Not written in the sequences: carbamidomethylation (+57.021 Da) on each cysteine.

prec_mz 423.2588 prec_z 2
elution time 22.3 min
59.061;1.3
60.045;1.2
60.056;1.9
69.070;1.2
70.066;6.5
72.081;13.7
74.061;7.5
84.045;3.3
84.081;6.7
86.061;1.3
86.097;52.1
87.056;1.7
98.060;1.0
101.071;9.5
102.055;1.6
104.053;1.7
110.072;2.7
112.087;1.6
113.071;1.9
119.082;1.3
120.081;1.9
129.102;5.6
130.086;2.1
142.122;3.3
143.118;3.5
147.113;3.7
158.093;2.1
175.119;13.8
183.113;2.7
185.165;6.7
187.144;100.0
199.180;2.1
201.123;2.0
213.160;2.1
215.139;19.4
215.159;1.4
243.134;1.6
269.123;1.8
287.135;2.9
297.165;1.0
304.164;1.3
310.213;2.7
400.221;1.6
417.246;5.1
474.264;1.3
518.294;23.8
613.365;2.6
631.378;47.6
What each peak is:
- 175.119: y1+
- 304.164: y2+
- 417.246: y3+
- 518.294: y4+
- 631.378: y5+
- 215.139: b2+
- 158.093: y1-NH3+
- 287.135: y2-NH3+
- 400.221: y3-NH3+
- 613.365: y5-H2O+
- 310.213: b3-H2O+
- 74.061: a1+
- 187.144: a2+
- 243.134: int. IE
- 84.045: immonium E-H2O
- 86.097: immonium L/I
- 102.055: immonium E
- 112.087: immonium R-NH3
Peptide: TIITIER
Assignment confidence: 0.99
Alternatives: none close
Molecular formula: C37H68N10O12; Monoisotopic mass: 844.5018 Da; Precursor mass error: +1.5 ppm; Intensity explained: 75%; Backbone bonds with an ion: 5 of 6; Observed mass: 844.503 Da; Order not fixed by the main ion series: T1-I2

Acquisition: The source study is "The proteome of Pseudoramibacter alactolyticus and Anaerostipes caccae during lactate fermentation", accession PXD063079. The study's record names Anaerostipes caccae and Pseudoramibacter alactolyticus. The sample: material: cells; time: mid-exponential phase. For digestion, trypsin was used. How were the spectra acquired? On Q Exactive, using HCD.